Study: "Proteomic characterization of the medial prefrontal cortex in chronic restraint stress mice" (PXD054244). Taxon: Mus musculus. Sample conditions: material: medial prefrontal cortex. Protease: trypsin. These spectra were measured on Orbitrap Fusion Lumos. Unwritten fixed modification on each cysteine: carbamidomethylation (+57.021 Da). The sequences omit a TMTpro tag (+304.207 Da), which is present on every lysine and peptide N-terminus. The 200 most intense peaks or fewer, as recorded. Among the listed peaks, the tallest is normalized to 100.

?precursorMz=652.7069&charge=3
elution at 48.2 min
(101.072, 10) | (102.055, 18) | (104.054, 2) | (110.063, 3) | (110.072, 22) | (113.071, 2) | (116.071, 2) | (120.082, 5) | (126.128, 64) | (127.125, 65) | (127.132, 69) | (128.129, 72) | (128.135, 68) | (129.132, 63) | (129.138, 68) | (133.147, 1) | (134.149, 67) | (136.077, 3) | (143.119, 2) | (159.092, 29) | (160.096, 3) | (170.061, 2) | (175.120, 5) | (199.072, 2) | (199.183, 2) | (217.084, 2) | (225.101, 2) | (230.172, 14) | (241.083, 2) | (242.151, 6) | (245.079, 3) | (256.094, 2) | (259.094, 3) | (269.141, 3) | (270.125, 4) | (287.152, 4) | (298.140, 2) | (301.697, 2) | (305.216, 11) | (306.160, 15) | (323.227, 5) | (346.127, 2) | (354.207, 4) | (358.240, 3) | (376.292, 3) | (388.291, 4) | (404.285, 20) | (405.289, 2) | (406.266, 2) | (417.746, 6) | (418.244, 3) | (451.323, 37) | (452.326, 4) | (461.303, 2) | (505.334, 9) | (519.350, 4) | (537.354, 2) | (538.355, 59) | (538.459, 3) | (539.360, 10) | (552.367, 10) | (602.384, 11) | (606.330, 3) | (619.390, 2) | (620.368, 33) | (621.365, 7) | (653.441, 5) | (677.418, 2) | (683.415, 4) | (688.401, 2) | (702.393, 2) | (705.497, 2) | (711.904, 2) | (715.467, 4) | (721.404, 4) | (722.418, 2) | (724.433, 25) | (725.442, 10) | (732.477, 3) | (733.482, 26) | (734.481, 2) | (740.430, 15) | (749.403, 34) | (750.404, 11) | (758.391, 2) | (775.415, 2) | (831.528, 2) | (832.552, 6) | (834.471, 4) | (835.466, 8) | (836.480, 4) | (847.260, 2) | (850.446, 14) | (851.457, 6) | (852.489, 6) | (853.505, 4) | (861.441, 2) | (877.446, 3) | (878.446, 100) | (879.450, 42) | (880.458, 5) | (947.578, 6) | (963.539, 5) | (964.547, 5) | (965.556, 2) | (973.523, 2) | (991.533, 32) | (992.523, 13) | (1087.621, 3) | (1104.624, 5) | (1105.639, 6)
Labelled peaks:
451.323  y1 +K
538.355  y2 +S
724.433  y3 +W
852.489  y4 +Q
404.285  b1 +V
505.334  b2 +T
620.368  b3 +D
749.403  b4 +E
878.446  b5 +E
991.533  b6 +L
1104.624  b7 +L
354.207  y3-NH3++
835.466  y4-NH3
417.746  y4-H2O++
947.578  y5-H2O
973.523  b6-H2O
376.292  a1
721.404  a4
850.446  a5
963.539  a6
199.072  int. TD-H2O
217.084  int. TD
241.083  int. EE-H2O
242.151  int. LQ
245.079  int. DE
259.094  int. EE
346.127  int. TDE
101.072  immonium Q
102.055  immonium E
159.092  immonium W
305.216  whole tag
126.128  reporter ion
127.125  reporter ion
127.132  reporter ion
128.129  reporter ion
128.135  reporter ion
129.132  reporter ion
129.138  reporter ion
133.147  reporter ion
134.149  reporter ion
160.096  immonium W M+1
405.289  b1 M+1
418.244  y4-H2O++ M+1
452.326  y1 M+1
539.360  y2 M+1
725.442  y3 M+1
750.404  b4 M+1
851.457  a5 M+1
879.450  b5 M+1
880.458  b5 M+2
964.547  a6 M+1
965.556  a6 M+2
Potential peptides:
1. VTDEELLQWSK [99%]
Precursor error: +6.5 ppm
Share of listed intensity explained: 80%
Bonds covered: 10 of 10
Taxon: Mus musculus
Neutral mass: 1955.099 Da
Order not shown by the fragments: none
Apparently also in the isolation window: TLTIVDTGIGMTK (3+, m/z 653.39): b2 519.350, y2 552.367, y3 683.415, b4 733.482, y4 740.430, b5 832.552